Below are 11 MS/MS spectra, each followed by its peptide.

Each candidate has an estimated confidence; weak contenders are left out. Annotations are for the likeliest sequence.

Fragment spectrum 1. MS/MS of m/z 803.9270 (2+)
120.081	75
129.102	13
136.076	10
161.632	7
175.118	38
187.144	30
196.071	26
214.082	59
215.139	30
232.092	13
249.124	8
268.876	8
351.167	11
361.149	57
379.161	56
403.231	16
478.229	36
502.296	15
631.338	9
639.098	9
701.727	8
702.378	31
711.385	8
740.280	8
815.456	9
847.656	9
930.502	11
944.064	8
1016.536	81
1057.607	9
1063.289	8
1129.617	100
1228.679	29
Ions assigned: 175.118 -> y1 +R; 403.231 -> y3 +VE; 502.296 -> y4 +V; 631.338 -> y5 +E; 702.378 -> y6 +A; 815.456 -> y7 +L; 1016.536 -> y9 +SN; 1129.617 -> y10 +L; 1228.679 -> y11 +V; 232.092 -> b2 +(carb)-ST; 379.161 -> b3 +F; 478.229 -> b4 +V; 214.082 -> b2-H2O; 361.149 -> b3-H2O; 351.167 -> a3; 249.124 -> internal TF; 120.081 -> immonium F
ID: (carb)-STFVLSNLAEVVER - probable
PTMs: carbamylation on the N-terminus
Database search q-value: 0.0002
Species: Homo sapiens
Measured neutral mass: 1605.839 Da

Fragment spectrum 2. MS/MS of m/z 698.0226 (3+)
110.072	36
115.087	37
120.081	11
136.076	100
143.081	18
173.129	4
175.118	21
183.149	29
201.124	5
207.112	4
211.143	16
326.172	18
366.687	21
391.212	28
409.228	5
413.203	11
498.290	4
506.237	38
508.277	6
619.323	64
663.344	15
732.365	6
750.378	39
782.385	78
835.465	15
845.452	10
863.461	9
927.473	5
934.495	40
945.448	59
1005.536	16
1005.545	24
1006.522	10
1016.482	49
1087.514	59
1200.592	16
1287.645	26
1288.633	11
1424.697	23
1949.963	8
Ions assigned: 175.118 -> y1 +R; 391.212 -> y3 +CI; 506.237 -> y4 +D; 619.323 -> y5 +I; 782.385 -> y6 +Y; 945.448 -> y7 +Y; 1016.482 -> y8 +A; 1087.514 -> y9 +A; 1200.592 -> y10 +L; 1287.645 -> y11 +S; 1424.697 -> y12 +H; 1949.963 -> y17; 143.081 -> b2 +AA; 1005.536 -> b10; 115.087 -> a2; 173.129 -> internal SI-CO; 183.149 -> internal PL-CO; 201.124 -> internal SI; 211.143 -> internal PL; 326.172 -> internal PLD; 413.203 -> internal PLDS; 663.344 -> internal PLDSIH; 110.072 -> immonium H; 136.076 -> immonium Y
ID: AAPLDSIHSLAAYYIDCIR - confident
PTMs: none
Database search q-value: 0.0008
Species: Homo sapiens
Measured neutral mass: 2091.046 Da

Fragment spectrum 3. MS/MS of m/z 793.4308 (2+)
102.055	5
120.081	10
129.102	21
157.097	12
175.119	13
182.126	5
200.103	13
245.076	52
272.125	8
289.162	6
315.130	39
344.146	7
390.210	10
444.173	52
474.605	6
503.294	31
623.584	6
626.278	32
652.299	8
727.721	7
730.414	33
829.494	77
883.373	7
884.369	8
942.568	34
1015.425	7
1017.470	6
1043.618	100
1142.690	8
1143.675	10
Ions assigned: 175.119 -> y1 +R; 289.162 -> y2 +N; 390.210 -> y3 +T; 503.294 -> y4 +L; 730.414 -> y6 +NI; 829.494 -> y7 +V; 942.568 -> y8 +I; 1043.618 -> y9 +T; 1142.690 -> y10 +V; 200.103 -> b2 +(carb)-GV; 315.130 -> b3 +D; 444.173 -> b4 +E; 626.278 -> b6-H2O; 245.076 -> internal DE; 344.146 -> internal VDE; 102.055 -> immonium E
ID: (carb)-GVDEVTIVNILTNR - probable
PTMs: carbamylation on the N-terminus
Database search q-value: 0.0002
Species: Homo sapiens
Measured neutral mass: 1584.847 Da

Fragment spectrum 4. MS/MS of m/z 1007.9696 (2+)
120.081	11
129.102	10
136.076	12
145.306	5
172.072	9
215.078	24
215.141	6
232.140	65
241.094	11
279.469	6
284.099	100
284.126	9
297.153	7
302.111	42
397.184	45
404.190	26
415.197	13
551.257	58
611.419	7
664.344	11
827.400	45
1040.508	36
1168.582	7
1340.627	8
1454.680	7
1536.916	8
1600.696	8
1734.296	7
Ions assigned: 232.140 -> y2 +GR; 404.190 -> y4 +GD; 551.257 -> y5 +F; 664.344 -> y6 +I; 827.400 -> y7 +Y; 1040.508 -> y10 +GGV; 1168.582 -> y11 +Q; 215.078 -> b2 +(carb)-GN; 302.111 -> b3 +S; 415.197 -> b4 +I; 284.099 -> b3-H2O; 397.184 -> b4-H2O; 172.072 -> internal NG; 120.081 -> immonium F; 136.076 -> immonium Y
ID: (carb)-GNSIFNGNQGGVYIFGDGR - probable
PTMs: carbamylation on the N-terminus
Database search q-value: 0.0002
Species: Homo sapiens
Measured neutral mass: 2013.925 Da

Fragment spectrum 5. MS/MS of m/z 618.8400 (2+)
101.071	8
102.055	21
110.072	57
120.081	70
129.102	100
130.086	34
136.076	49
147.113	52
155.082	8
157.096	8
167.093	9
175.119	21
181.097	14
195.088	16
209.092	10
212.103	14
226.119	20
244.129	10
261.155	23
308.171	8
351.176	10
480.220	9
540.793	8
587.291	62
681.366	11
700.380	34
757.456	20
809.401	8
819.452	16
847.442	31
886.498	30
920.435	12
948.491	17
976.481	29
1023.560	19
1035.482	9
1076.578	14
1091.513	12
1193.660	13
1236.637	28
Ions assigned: 147.113 -> y1 +K; 757.456 -> y7; 886.498 -> y8 +E; 1023.560 -> y9 +H; 540.793 -> y10++ +G; 157.096 -> b1 +(carb)-L; 351.176 -> b3 +GH; 480.220 -> b4 +E; 130.086 -> y1-NH3; 129.102 -> a1; 101.071 -> immonium Q; 102.055 -> immonium E; 110.072 -> immonium H
ID: (carb)-LGHELQQAGLK - probable
PTMs: carbamylation on the N-terminus
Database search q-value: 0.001
Species: Homo sapiens
Measured neutral mass: 1235.665 Da

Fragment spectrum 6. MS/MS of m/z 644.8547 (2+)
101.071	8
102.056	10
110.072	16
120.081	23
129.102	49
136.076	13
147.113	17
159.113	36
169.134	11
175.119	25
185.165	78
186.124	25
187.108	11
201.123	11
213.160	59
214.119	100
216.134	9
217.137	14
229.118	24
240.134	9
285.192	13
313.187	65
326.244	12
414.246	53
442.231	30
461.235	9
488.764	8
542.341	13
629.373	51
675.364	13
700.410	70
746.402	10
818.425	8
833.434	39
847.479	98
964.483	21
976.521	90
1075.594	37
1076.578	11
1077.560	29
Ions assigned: 175.119 -> y1 +R; 414.246 -> y4 +PAA; 542.341 -> y5 +K; 629.373 -> y6 +S; 700.410 -> y7 +A; 847.479 -> y8 +F; 976.521 -> y9 +E; 488.764 -> y9++; 1075.594 -> y10 +V; 214.119 -> b2 +(carb)-GI; 313.187 -> b3 +V; 442.231 -> b4 +E; 186.124 -> a2; 285.192 -> a3; 185.165 -> internal IV-CO; 201.123 -> internal VE-CO; 213.160 -> internal IV; 216.134 -> internal SK; 229.118 -> internal VE; 240.134 -> internal PAA; 102.056 -> immonium E; 120.081 -> immonium F
ID: (carb)-GIVEFASKPAAR - probable
PTMs: carbamylation on the N-terminus
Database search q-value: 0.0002
Species: Homo sapiens
Measured neutral mass: 1287.695 Da

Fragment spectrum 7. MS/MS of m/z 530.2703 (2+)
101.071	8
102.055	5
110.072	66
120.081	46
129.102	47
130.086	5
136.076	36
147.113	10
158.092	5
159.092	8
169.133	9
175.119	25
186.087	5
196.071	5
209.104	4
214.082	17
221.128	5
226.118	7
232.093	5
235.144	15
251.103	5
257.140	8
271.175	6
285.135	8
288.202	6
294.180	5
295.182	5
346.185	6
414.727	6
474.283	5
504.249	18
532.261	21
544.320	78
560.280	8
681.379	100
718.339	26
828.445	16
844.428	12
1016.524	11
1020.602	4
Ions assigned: 175.119 -> y1 +R; 288.202 -> y2 +L; 544.320 -> y5 +AGQ; 681.379 -> y6 +H; 828.445 -> y7 +F; 414.727 -> y7++; 232.093 -> b2 +(carb)-ST; 158.092 -> y1-NH3; 271.175 -> y2-NH3; 214.082 -> b2-H2O; 186.087 -> internal GQ; 209.104 -> internal HA; 257.140 -> internal FH-CO; 285.135 -> internal FH; 101.071 -> immonium Q; 110.072 -> immonium H; 120.081 -> immonium F
ID: (carb)-STFHAGQLR - probable
PTMs: carbamylation on the N-terminus
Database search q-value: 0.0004
Species: Homo sapiens
Measured neutral mass: 1058.526 Da

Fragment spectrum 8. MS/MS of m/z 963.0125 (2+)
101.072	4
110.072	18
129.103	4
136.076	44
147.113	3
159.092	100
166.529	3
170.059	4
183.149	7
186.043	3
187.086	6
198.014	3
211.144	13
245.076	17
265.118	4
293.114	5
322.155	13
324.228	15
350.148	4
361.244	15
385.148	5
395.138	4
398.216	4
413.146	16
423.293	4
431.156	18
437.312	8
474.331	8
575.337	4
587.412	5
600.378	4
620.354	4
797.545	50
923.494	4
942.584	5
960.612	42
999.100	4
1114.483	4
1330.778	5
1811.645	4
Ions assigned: 147.113 -> y1 +K; 361.244 -> y3 +TL; 474.331 -> y4 +L; 587.412 -> y5 +I; 797.545 -> y7 +PL; 960.612 -> y8 +Y; 245.076 -> b2 +ED; 431.156 -> b3 +W; 129.103 -> y1-H2O; 413.146 -> b3-H2O; 183.149 -> internal PL-CO; 211.144 -> internal PL; 265.118 -> internal YE-CO; 293.114 -> internal YE; 322.155 -> internal WY-CO; 324.228 -> internal PLI; 350.148 -> internal WY; 437.312 -> internal PLIL; 101.072 -> immonium Q; 136.076 -> immonium Y; 159.092 -> immonium W
ID: EDWYEQLYPLILTLK selected as M+1 - confident
PTMs: none
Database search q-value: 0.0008
Species: Homo sapiens
Measured neutral mass: 1924.010 Da (M+1 peak)

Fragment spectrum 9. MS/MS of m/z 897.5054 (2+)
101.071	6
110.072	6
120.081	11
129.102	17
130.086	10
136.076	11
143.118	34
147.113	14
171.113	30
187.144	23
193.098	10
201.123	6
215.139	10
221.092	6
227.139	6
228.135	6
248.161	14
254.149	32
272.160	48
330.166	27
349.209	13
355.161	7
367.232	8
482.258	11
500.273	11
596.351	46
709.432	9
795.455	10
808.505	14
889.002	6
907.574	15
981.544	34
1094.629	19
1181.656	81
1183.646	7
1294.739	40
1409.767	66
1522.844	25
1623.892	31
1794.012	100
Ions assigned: 147.113 -> y1 +K; 248.161 -> y2 +T; 349.209 -> y3 +T; 795.455 -> y6 +K(me3)FE; 981.544 -> y7 +W; 1094.629 -> y8 +L; 1181.656 -> y9 +S; 1294.739 -> y10 +I; 1409.767 -> y11 +D; 1522.844 -> y12 +I; 1623.892 -> y13 +T; 171.113 -> b2 +GI; 272.160 -> b3 +T; 500.273 -> b5 +ID; 129.102 -> y1-H2O; 130.086 -> y1-NH3; 254.149 -> b3-H2O; 367.232 -> b4-H2O; 482.258 -> b5-H2O; 143.118 -> a2; 889.002 -> p-NH3++; 1794.012 -> p; 187.144 -> internal IT-CO; 201.123 -> internal IS; 215.139 -> internal IT; 330.166 -> internal TID; 120.081 -> immonium F
ID: GITIDISLWK(me3)FETTK - probable
PTMs: trimethylation on K10
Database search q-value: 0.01
Species: Homo sapiens
Measured neutral mass: 1792.996 Da

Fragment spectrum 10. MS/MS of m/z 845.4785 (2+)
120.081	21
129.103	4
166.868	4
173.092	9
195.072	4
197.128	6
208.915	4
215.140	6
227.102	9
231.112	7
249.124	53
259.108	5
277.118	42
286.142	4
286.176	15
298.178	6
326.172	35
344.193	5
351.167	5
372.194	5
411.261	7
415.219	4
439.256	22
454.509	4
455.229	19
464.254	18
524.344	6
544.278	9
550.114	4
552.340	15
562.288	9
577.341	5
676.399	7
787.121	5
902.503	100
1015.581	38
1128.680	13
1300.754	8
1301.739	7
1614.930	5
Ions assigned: 351.167 -> y3 +CTK; 464.254 -> y4 +L; 577.341 -> y5 +I; 676.399 -> y6 +V; 902.503 -> y8 +PE; 1015.581 -> y9 +I; 1128.680 -> y10 +L; 1300.754 -> y12 +TA; 277.118 -> b2 +EF; 562.288 -> b5 +ITA; 129.103 -> y1-H2O; 259.108 -> b2-H2O; 372.194 -> b3-H2O; 544.278 -> b5-H2O; 249.124 -> a2; 173.092 -> internal TA; 197.128 -> internal IT-H2O; 215.140 -> internal IT; 227.102 -> internal PE; 286.176 -> internal ITA; 326.172 -> internal PEV; 439.256 -> internal IPEV; 552.340 -> internal PEVIL; 120.081 -> immonium F
ID: EFITALIPEVILCTK - confident
PTMs: none
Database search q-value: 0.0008
Species: Homo sapiens
Measured neutral mass: 1688.942 Da

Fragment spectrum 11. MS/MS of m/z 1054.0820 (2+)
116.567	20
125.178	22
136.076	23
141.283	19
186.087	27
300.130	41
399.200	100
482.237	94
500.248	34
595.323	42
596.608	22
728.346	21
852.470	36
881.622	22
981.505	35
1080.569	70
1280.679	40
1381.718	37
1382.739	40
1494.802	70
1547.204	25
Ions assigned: 852.470 -> y8; 981.505 -> y9 +E; 1080.569 -> y10 +V; 1280.679 -> y12 +SL; 1381.718 -> y13 +T; 1494.802 -> y14 +L; 186.087 -> b2 +(carb)-AA; 300.130 -> b3 +N; 399.200 -> b4 +V; 500.248 -> b5 +T; 482.237 -> b5-H2O; 595.323 -> b6-H2O
ID: (carb)-AANVTLLTSLVEGEAVHLAR - probable
PTMs: carbamylation on the N-terminus
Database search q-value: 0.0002
Measured neutral mass: 2106.149 Da

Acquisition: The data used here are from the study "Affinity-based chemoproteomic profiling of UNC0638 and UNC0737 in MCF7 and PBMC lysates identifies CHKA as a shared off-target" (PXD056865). Source species: Homo sapiens. Affinity-based chemoproteomics was used to find protein targets of the G9a/GLP inhibitor UNC0638 and its inactive control UNC0737. A biotinylated UNC0638 analogue on streptavidin beads enriched binders from MCF7 or PBMC lysates pre-incubated with DMSO, UNC0638 or UNC0737 as competitors. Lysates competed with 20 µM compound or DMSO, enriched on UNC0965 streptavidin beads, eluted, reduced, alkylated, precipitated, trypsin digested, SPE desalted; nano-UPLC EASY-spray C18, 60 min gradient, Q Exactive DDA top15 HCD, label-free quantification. The proteins were cleaved with trypsin. The instrument in this experiment was Q Exactive. Multiply charged fragments may be listed at their singly charged m/z, since the data were charge-deconvoluted.